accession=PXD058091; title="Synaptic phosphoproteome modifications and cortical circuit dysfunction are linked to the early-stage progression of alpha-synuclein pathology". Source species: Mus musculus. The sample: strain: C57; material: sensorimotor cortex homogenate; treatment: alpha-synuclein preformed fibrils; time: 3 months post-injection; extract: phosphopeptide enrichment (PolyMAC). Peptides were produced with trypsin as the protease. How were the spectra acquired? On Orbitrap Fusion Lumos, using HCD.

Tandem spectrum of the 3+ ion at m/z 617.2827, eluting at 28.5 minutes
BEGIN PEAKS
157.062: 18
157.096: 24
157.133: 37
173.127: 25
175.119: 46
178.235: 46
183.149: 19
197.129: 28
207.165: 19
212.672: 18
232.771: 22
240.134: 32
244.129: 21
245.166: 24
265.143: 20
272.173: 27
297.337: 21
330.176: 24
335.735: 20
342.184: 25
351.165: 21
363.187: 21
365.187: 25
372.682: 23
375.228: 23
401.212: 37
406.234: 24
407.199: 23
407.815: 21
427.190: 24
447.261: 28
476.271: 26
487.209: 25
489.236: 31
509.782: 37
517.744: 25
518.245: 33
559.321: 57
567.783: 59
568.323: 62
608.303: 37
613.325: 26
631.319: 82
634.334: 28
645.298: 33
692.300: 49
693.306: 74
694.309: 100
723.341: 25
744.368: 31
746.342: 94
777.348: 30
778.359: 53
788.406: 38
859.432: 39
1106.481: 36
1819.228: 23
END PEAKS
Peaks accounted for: 175.119 is y1 +R, 272.173 is y2 +P, 631.319 is y6, 746.342 is y7 +D, 859.432 is y8 +L, 1106.481 is y10 +SC(+57.02), 645.298 is b5, 744.368 is b6 +V, 372.682 is b6(2+), 363.187 is b3-H3PO4, 476.271 is b4-H3PO4, 407.199 is b7-H2O(2+), 487.209 is b8-H2O(2+)
Candidate: RHS(+79.97)IAVSC(+57.02)LDSGSQPR, 99%
Modified residues: phosphorylation on S3 and carbamidomethylation on C8 | Monoisotopic mass: 1848.8302 Da | Share of listed intensity explained: 26% | Bonds covered: 7 of 15 | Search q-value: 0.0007 | Protein match: Voltage-dependent T-type calcium channel subunit alpha (Cacna1g, Q5SUF7) | Observed mass: 1848.826 Da | Stretches of unproven order: R1-A5, S7-C8, S11-Q14